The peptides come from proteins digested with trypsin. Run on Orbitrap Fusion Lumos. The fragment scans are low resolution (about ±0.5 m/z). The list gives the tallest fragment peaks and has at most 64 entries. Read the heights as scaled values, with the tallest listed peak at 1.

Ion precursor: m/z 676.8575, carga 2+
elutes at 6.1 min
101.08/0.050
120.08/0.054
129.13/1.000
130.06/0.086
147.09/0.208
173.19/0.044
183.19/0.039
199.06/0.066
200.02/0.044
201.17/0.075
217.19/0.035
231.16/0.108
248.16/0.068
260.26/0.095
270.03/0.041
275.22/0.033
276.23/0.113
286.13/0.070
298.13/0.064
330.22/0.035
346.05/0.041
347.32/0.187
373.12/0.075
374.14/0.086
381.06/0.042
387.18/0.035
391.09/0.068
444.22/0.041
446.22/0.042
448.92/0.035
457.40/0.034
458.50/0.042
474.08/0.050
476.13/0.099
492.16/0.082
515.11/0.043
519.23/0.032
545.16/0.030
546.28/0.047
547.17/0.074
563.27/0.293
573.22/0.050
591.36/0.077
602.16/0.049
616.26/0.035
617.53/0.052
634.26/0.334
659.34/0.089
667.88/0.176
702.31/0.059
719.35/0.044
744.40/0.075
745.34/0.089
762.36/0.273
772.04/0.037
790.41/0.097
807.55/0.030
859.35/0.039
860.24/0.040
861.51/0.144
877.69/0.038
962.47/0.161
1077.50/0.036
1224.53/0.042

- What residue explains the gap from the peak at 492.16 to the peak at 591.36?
  A residue mass of 99.07, that of valine (V), matches the observed gap of 99.20.

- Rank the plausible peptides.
  KFDTVQASESLK
Estimated confidence: confident, 99%
Alternatives: n/a

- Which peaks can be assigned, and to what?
  - a1, 101.08
- imm F, 120.08
- y1-H2O, 129.13
- y1, 147.09
- a2, 248.16
- y2, 260.26
- b2, 276.23
- y3-NH3, 330.22
- y3, 347.32
- b3-H2O, 373.12
- b3-NH3, 374.14
- b3, 391.09
- b4-H2O, 474.08
- y4, 476.13
- b4, 492.16
- y5-NH3, 546.28
- y5, 563.27
- b5-H2O, 573.22
- b5, 591.36
- y6-H2O, 616.26
- y6, 634.26
- p-H2O++, 667.88
- b6-NH3, 702.31
- b6, 719.35
- y7-H2O, 744.40
- y7-NH3, 745.34
- y7, 762.36
- b7, 790.41
- b8-H2O, 859.35
- y8, 861.51
- y9, 962.47
- y10, 1077.50
- y11, 1224.53

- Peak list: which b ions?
  b2, b3, b4, b5, b6 and b7.